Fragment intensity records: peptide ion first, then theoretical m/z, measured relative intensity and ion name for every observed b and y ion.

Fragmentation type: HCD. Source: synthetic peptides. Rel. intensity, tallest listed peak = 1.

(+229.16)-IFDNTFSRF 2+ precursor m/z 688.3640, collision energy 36
	166.086|0.06 y1+
	322.187|0.04 y2+
	343.254|0.38 b1+
	409.219|0.07 y3+
	490.323|0.13 b2+
	556.288|0.07 y4+
	605.350|0.86 b3+
	605.825|0.23 b8++
	657.336|0.08 y5+
	719.393|0.35 b4+
	771.378|1.00 y6+
	820.440|0.54 b5+
	886.405|0.36 y7+
	967.509|0.20 b6+
	1033.474|0.64 y8+
	1054.541|0.15 b7+

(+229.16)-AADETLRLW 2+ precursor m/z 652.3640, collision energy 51
	205.097|0.12 y1+
	301.207|0.30 b1+
	318.181|0.05 y2+
	372.244|0.19 b2+
	474.282|0.05 y3+
	487.271|1.00 b3+
	502.264|0.01 y8++
	587.366|0.03 y4+
	616.314|0.57 b4+
	688.414|0.05 y5+
	717.362|0.20 b5+
	817.457|0.06 y6+
	830.446|0.03 b6+

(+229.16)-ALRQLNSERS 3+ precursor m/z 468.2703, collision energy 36
	106.050|0.15 y1+
	262.151|0.48 y2+
	285.700|0.83 b3++
	296.638|0.02 y5++
	301.207|0.41 b1+
	349.729|0.21 b4++
	353.180|0.01 y6++
	391.194|0.23 y3+
	406.271|0.15 b5++
	414.291|0.54 b2+
	463.293|0.58 b6++
	478.226|0.59 y4+
	495.260|0.05 y8++
	506.809|0.45 b7++
	551.802|0.12 y9++
	570.393|0.23 b3+
	571.330|1.00 b8++
	592.269|0.81 y5+
	705.353|0.30 y6+
	833.411|0.23 y7+